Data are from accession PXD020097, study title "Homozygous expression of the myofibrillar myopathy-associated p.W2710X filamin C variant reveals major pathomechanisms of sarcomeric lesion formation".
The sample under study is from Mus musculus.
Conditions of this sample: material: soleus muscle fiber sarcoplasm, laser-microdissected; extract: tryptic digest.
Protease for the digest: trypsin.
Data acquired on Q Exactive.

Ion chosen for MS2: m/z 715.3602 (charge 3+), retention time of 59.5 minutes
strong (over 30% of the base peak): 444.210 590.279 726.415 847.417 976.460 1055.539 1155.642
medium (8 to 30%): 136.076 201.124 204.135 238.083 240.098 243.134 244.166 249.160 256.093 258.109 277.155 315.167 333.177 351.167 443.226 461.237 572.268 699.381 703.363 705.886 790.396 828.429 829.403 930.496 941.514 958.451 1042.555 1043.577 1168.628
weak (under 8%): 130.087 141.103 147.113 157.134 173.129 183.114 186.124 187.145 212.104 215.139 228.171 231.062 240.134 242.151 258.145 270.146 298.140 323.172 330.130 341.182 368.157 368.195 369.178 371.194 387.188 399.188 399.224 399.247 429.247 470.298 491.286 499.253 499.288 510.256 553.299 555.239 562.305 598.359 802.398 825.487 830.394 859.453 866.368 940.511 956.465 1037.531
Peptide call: VKLEQQVDDLEGSLEQE[+57.0215]K (0.50); else VKLEQQVDDLEGSLEQEK[+57.0215] (0.25); else anything else (0.25)
Fragment annotation under the best match: y1-NH3 130.09 | y1 147.11 | int SL-CO 173.13 | int SL-H2O 183.11 | int SL 201.12 | int LE-CO 215.14 | b2 228.17 | int DD 231.06 | int EQ-H2O 240.10 | int GSL-H2O 240.13 | int LE 243.13 | int EQ 258.11 | int GSL 258.15 | y2-H2O 315.17 | int VDD 330.13 | y2 333.18 | int LEQ 371.19 | y6-NH3 2+ 387.19 | y3-H2O 443.23 | y3-NH3 444.21 | y3 461.24 | b4 470.30 | int LEQQ 499.25 | int KLEQ 499.29 | y4-H2O 572.27 | y4 590.28 | b5 598.36 | y5 703.36 | b6 726.42 | y6 790.40 | b7 825.49 | y7-H2O 829.40 | y7-NH3 830.39 | y7 847.42 | b8 940.51 | y8-H2O 958.45 | y8 976.46 | b9-H2O 1037.53 | b9 1055.54 | b10 1168.63